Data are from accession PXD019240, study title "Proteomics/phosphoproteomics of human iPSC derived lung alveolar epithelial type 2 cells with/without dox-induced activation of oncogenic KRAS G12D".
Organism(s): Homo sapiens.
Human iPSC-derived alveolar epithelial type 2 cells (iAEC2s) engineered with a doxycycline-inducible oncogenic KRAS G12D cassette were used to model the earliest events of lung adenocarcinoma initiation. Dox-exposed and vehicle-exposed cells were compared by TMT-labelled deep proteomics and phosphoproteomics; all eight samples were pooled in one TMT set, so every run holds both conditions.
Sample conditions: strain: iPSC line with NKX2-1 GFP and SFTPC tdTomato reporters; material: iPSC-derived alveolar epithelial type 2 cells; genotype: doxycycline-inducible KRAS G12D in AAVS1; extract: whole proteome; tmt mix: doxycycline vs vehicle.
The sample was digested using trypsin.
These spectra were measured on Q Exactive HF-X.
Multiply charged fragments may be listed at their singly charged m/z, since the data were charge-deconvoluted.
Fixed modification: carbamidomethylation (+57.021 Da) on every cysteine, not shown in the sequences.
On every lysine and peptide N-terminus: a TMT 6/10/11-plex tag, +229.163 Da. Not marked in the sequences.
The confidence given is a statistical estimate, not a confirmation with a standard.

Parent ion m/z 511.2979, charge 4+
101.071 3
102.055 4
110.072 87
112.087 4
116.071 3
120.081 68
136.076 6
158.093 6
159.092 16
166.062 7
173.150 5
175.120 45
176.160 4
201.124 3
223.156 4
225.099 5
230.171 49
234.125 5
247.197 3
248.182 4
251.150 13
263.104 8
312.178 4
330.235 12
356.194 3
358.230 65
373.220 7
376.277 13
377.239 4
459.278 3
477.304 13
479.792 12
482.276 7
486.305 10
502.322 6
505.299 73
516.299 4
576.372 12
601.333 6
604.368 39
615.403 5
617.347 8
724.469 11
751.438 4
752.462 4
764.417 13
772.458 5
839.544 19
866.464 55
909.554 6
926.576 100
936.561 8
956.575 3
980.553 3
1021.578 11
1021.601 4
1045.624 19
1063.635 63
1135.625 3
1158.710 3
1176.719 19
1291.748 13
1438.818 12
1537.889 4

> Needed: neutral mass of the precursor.
By the relation M = (m/z − 1.00728) × 4, M is 2041.162 Da.

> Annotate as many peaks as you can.
101.071 Q immonium
110.072 H immonium
112.087 R-NH3 immonium
120.081 F immonium
158.093 y1-NH3
175.120 y1
223.156 LH-CO internal
225.099 HS internal
230.171 cleaved tag
251.150 LH internal
263.104 FD internal
312.178 y2
330.235 a1
358.230 b1
477.304 a2
502.322 SGK internal
505.299 b2
576.372 a3
604.368 b3
615.403 SGKL internal
751.438 b4
839.544 y5
866.464 b5
909.554 y6-NH3
926.576 y6
1045.624 y7-H2O
1063.635 y7
1158.710 y8-H2O
1176.719 y8
1291.748 y9
1438.818 y10
1537.889 y11

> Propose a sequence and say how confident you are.
QFVFDLHSGKLHR
Assignment confidence: 99%

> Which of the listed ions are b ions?
b1, b2, b3, b4 and b5.

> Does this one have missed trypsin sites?
1 found, after K10.